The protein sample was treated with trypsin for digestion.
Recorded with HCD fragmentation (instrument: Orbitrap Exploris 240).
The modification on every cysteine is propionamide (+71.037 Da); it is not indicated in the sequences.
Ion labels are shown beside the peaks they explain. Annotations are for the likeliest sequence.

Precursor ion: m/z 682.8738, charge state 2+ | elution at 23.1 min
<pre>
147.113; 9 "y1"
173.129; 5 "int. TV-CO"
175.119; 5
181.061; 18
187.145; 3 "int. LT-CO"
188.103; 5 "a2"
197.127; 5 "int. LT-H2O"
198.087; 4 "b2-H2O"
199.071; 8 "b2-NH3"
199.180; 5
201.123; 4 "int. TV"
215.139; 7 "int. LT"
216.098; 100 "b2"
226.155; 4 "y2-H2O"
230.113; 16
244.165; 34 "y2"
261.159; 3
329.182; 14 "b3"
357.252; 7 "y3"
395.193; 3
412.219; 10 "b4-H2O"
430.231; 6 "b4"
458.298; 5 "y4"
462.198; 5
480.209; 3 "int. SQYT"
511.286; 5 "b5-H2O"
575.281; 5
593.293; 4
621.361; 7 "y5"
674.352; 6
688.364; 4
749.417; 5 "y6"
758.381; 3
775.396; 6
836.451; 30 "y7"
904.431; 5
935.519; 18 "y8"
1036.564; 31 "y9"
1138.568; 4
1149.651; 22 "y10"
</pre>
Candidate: SQLTVSQYTLPK
Certainty: secure
Mods: none
Matched intensity: 79%
Bonds covered: 10 of 11
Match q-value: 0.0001
Residues whose order the peaks leave open: S1-Q2